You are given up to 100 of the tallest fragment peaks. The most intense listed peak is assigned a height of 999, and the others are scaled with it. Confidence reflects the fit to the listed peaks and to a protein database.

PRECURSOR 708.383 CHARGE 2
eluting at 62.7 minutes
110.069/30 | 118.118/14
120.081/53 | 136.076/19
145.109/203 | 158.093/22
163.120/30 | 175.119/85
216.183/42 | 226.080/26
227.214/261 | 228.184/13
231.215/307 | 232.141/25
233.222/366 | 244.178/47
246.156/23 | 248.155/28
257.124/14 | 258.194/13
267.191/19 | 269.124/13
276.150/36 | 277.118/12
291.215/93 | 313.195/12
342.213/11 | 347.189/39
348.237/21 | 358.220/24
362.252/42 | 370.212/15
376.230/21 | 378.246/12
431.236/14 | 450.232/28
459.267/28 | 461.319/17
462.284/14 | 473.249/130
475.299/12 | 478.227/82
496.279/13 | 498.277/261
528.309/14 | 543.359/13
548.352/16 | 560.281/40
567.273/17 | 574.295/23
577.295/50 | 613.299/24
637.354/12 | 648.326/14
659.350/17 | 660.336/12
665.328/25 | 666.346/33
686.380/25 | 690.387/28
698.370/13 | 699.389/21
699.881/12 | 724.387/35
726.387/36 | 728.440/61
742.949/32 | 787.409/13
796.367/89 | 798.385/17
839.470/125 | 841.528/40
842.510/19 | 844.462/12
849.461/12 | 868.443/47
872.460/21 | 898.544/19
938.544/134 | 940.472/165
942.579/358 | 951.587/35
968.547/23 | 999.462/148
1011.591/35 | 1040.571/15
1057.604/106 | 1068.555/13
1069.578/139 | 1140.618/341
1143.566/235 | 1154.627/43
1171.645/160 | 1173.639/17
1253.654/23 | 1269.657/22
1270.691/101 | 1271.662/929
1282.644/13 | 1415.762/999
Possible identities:
* (itraq4)-MAMVLIDQGK(itraq4) plus a sodium ion in place of a proton (+21.982 Da), site not determined (confidence 0.90)
Peak assignments: 291.215 is y1, 348.237 is y2, 613.299 is y4, 726.387 is y5, 839.470 is y6, 938.544 is y7, 1069.578 is y8, 1140.618 is y9, 276.150 is b1, 347.189 is b2, 478.227 is b3, 577.295 is b4, 690.387 is b5, 940.472 is b7, 459.267 is y3-NH3, 248.155 is a1, 450.232 is a3, 1415.762 is precursor, 145.109 is cleaved tag

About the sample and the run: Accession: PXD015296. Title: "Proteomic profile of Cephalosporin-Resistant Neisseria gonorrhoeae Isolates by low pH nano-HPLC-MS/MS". Sample: Neisseria gonorrhoeae. Experimental condition: material: cells; medium: GC agar; time: 20 h growth; extract: whole-cell lysate, tryptic peptides; itraq channels: reference strain ATCC 49226 (114) and three cephalosporin-resistant clinical isolates (115, 116, 117). The proteins had been digested by trypsin. The experiment used Q Exactive as its mass spectrometer.